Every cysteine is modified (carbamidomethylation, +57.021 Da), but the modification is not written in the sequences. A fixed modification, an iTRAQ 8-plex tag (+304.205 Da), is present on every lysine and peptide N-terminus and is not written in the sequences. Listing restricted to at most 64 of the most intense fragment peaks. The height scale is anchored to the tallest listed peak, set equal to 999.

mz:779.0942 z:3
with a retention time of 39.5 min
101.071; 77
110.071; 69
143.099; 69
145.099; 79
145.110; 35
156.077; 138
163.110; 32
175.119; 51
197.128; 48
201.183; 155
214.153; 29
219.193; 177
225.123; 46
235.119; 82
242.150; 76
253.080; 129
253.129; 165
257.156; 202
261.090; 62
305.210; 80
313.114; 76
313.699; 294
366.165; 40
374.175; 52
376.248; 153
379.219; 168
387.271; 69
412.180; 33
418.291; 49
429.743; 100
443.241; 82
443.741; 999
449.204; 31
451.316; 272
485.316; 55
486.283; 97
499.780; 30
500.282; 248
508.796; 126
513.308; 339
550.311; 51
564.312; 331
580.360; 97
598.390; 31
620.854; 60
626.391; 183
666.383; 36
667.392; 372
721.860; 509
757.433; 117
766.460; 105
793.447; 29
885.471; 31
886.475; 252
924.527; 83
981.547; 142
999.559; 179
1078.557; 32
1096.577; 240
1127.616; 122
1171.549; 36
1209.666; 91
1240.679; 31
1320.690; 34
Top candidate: AHIMEIQLNGGTVSEK, 90%
Chemical formula: C87[13C]14H171N27[15N]2O31S
Matched intensity: 63%
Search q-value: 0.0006
Source protein: Ribosomal protein L3 (C7M84_022333, A0A3R7PW55)
Order not fixed by the main ion series: G11-T12
Marked peaks: imm(Q) (101.071); imm(H) (110.071); int IQ-CO (214.153); int IQ (242.150); b2²⁺ (257.156); int ME (261.090); intact tag (305.210); b3²⁺ (313.699); int IME (374.175); b1 (376.248); b4²⁺ (379.219); b5²⁺ (443.741); y1 (451.316); a2 (485.316); b6²⁺ (500.282); b2 (513.308); b7²⁺ (564.312); y2 (580.360); b8²⁺ (620.854); b3 (626.391); y3 (667.392); b4 (757.433); y4 (766.460); b5 (886.475); y6 (924.527); y7 (981.547); b6 (999.559); y8-NH3 (1078.557); b7 (1127.616)

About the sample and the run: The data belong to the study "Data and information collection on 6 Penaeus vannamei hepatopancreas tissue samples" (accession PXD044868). Sample species: Penaeus vannamei. The sample: material: hepatopancreas; treatment: white spot syndrome virus infection; time: 12 h post infection. Proteins were subjected to digestion with trypsin. Measured on Q Exactive HF.